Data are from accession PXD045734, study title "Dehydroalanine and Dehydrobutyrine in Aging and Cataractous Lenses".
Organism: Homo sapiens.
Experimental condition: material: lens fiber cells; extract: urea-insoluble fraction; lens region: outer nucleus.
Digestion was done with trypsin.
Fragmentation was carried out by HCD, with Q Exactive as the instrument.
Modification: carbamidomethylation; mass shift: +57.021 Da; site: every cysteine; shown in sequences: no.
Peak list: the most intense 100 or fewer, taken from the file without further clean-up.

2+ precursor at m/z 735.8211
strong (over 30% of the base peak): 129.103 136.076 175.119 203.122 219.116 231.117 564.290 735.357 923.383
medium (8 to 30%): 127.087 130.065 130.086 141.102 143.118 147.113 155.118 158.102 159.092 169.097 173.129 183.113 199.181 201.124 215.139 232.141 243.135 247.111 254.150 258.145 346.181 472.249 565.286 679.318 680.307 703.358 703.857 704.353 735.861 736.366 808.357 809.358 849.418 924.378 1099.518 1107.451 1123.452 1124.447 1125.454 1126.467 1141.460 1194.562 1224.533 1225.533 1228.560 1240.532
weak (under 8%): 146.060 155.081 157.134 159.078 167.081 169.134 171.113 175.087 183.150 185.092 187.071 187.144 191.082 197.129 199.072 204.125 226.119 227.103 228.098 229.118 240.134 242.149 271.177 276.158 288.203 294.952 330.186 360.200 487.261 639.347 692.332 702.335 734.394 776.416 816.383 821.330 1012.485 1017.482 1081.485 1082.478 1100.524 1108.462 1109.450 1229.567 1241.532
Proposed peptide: M[+15.9949]VVW[+15.9949]DEDGFQGR
Estimated confidence: 0.90
Elemental formula: C63H91N17O22S
Calculated mass: 1469.6245 Da
Precursor error: +2.1 ppm
Bond coverage: 9 of 11
Source protein: Beta-crystallin A4 (CRYBA4, P53673)
Protein positions: 14-25
Measured neutral mass: 1469.628 Da
Order not fixed by the main ion series: M1-V2, G8-F9
Interpreted peaks: 159.09: imm. W, 175.12: y1, 183.11: b2-64, 219.12: a2, 232.14: y2, 247.11: b2, 346.18: b3, 360.20: y3, 564.29: y5, 679.32: y6, 808.36: y7, 809.36: y7 13C, 923.38: y8, 924.38: y8 13C, 1107.45: y9-18, 1108.46: y9-18 13C, 1125.45: y9, 1126.47: y9 13C, 1224.53: y10, 1225.53: y10 13C